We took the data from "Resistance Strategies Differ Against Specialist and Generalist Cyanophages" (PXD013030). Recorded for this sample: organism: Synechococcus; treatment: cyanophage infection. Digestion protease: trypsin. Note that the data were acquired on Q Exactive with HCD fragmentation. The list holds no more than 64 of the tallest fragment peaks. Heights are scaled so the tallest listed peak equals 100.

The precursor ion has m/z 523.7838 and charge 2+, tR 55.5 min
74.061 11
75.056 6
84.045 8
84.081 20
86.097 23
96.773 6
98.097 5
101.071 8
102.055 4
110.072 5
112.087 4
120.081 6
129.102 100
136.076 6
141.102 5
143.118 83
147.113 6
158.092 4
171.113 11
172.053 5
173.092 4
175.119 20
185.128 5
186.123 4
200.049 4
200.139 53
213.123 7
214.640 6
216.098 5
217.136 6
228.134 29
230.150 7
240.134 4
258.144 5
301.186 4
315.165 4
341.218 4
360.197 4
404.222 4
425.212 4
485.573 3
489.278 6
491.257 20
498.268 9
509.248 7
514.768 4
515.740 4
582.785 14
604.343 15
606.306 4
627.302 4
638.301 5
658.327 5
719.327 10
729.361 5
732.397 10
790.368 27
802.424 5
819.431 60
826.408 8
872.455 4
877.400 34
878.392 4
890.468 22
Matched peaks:
y1 +R	175.119
y4 +ASA	404.222
y5 +S	491.257
y6 +L	604.343
y7 +Q	732.397
y8 +S	819.431
y9 +A	890.468
b2 +(+57.02)-VA	228.134
b3 +S	315.165
b9	872.455
y1-NH3	158.092
b4-H2O	425.212
a1	129.102
a2	200.139
internal SQ	216.098
imm Q-NH3	84.045
imm L/I	86.097
imm Q	101.071
imm R-NH3	112.087
Best candidate: (+57.02)-VASQLSASAR
ID confidence: 85%
Elemental formula: C42H75N15O16
Precursor error: +1.4 ppm
Matched intensity: 50%